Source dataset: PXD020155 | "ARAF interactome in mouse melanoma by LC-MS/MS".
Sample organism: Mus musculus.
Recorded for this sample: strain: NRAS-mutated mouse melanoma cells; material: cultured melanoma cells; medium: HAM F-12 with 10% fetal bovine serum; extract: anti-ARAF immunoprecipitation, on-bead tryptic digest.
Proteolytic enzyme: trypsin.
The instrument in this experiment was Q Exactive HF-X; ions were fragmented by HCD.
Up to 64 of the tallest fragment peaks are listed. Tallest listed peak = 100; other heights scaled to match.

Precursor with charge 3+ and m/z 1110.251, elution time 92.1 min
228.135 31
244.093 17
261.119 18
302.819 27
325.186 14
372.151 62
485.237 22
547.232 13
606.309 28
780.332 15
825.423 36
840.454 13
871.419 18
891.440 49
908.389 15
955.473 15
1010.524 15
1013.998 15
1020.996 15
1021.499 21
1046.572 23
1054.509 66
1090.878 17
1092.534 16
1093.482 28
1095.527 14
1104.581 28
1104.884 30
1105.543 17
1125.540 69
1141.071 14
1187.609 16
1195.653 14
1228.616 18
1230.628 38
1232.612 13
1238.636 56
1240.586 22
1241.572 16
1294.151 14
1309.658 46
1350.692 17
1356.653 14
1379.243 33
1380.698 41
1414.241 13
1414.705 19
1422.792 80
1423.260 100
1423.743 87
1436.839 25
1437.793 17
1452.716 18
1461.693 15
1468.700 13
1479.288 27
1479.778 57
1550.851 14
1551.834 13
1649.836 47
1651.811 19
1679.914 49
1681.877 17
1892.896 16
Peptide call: DAGQISGLNVLRVINEPTAAALAYGLDKSEDK
Chance of being right: 90%
Bond coverage: 15 of 31
Protein: Stress-70 protein, mitochondrial (Hspa9, P38647)
Protein's organism: Mus musculus
Observed mass: 3327.731 Da
Stretches of unproven order: D1-G3, G7-V10, L11-I14, P17-A19, G25-D27, K28-K32
Peak assignments:
606.309	y5
891.440	y8
1054.509	y9
1125.540	y10
1238.636	y11
1309.658	y12
1380.698	y13
1649.836	y16
825.423	y16++
1892.896	y18
1379.243	y26++
1479.288	y28++
244.093	b3
372.151	b4
485.237	b5
955.473	b10
1436.839	b14
1550.851	b15
1679.914	b16
840.454	b16++
1414.241	y27-NH3++
1104.581	precursor-NH3+++
228.135	int. LN
1479.778	y28++ M+1